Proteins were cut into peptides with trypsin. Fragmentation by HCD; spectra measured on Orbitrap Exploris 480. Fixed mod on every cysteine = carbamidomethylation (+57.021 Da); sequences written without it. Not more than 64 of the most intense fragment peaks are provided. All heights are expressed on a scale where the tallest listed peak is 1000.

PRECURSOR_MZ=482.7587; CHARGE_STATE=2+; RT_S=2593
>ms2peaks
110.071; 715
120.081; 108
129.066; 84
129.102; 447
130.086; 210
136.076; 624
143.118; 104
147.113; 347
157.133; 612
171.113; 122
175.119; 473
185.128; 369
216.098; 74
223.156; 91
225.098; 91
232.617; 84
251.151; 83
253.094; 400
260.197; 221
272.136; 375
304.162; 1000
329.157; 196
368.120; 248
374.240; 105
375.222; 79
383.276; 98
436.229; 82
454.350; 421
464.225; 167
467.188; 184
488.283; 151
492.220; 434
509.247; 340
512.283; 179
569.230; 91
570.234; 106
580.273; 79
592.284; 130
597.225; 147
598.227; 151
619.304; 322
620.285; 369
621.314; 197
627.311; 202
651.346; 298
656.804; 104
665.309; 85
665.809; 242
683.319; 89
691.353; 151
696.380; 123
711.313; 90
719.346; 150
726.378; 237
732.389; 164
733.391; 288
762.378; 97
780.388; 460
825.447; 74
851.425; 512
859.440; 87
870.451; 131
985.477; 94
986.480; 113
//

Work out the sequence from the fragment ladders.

In neutral form, the 2+ precursor at m/z 482.7587 has a mass of 963.503 Da.

Take water plus a proton (19.018) as the start and read the y series from the C-terminus:
y1 147.113: +128.095 = K
y2 260.197: +113.084 = L/I
y3 374.240: +114.043 = N
y4 488.283: +114.043 = N
y5 651.346: +163.063 = Y
y6 780.388: +129.042 = E
y7 851.425: +71.037 = A
Step from the last y ion to MH+: 113.09 = L/I

The matching peptide is LAEYNNLK; 963.503 Da is its calculated mass. Telling L from I takes more than these masses.

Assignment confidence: near certain
Fragment annotation:
y1 147.11
y2 260.20
y3 374.24
y4 488.28
y5 651.35
y6 780.39
y7 851.43
b2 185.13
y1-H2O 129.10
y1-NH3 130.09
y6-H2O 762.38
a2 157.13
imm(Y) 136.08